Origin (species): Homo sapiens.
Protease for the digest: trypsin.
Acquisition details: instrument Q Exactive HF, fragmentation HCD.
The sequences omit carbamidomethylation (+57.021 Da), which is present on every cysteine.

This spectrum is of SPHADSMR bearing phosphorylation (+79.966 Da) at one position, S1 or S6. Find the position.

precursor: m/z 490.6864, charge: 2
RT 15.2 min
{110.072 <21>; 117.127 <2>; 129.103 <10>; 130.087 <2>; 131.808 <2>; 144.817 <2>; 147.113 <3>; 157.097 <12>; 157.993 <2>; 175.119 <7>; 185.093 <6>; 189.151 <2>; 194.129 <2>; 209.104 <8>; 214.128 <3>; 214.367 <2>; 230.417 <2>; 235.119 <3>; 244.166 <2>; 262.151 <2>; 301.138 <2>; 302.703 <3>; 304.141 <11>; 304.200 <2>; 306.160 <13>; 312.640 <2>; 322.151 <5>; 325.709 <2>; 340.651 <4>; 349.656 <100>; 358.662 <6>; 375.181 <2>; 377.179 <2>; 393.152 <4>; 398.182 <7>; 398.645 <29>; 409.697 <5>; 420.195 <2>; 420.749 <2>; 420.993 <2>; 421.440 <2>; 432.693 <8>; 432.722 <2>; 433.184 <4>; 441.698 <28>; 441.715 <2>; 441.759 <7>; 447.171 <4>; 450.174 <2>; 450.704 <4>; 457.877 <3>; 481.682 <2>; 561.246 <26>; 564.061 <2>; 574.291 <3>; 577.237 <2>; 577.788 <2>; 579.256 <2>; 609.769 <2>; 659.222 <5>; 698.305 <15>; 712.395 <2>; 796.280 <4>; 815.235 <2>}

It sits on S6: SPHADS(+79.97)MR. Checked against b2 at 185.093, y6^2+ at 398.645 and y5 at 659.222: S6 fits, no fit for S1.

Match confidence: 98%
Fragment assignments: 110.072 (imm H) | 157.097 (a2) | 175.119 (y1) | 185.093 (b2) | 209.104 (int. HA) | 235.119 (int. PH) | 304.141 (b3-18) | 306.160 (y2) | 322.151 (b3) | 349.656 (y6-98^2+) | 375.181 (b4-18) | 398.182 (y7-98^2+) | 398.645 (y6^2+) | 441.698 (precursor-98^2+) | 447.171 (y7^2+) | 481.682 (precursor-18^2+) | 561.246 (y5-98) | 577.237 (b6-98) | 659.222 (y5) | 698.305 (y6-98) | 796.280 (y6)